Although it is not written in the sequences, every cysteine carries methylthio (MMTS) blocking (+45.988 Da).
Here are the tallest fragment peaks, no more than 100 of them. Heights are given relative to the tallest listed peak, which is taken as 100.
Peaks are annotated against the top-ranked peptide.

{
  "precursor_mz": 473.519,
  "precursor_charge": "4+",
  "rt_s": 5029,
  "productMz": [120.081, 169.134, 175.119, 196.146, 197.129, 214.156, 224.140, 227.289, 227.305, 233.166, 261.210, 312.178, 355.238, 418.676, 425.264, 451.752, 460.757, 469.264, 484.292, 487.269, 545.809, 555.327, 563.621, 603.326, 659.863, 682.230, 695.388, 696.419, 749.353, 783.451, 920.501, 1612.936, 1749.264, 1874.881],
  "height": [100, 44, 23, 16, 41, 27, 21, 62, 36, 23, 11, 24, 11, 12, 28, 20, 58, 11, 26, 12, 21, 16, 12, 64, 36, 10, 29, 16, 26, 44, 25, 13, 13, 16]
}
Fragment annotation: 175.119 y1, 312.178 y2, 425.264 y3, 696.419 y6, 783.451 y7, 920.501 y8, 460.757 y8^2, 545.809 y10^2, 603.326 y11^2, 659.863 y12^2, 695.388 y13^2, 355.238 b3, 451.752 y8-H2O^2, 224.140 b2-H2O, 484.292 b4-H2O, 555.327 b5-H2O, 214.156 a2, 469.264 precursor-NH3^4, 120.081 imm. F
Hits: {"QLLFALDGLHSTGIIHR": "secure, 99%"}
Modifications: none
Intensity explained: 63%
Cleavages seen: 11 of 16
Neutral mass: 1890.047 Da
Residues whose order the peaks leave open: Q1-L3, G8-L9, T12-I14

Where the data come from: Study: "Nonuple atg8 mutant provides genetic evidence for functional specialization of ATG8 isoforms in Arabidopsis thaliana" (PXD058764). Source organism: Arabidopsis thaliana. The study tests whether the nine ATG8 isoforms of Arabidopsis thaliana have specialised functions, using a nonuple atg8 mutant complemented with single isoforms. Proximity labelling proteomics (TurboID fused to ATG8A or ATG8H, with TurboID alone as control) in seedlings under nitrogen starvation or control medium identifies isoform-specific interactors. Sample details: strain: Col-0; material: seedlings, 7-day-old; extract: streptavidin pull-down of biotinylated proteins, on-bead trypsin digest. Cleavage enzyme: trypsin. Recorded with HCD fragmentation (instrument: Orbitrap Exploris 480).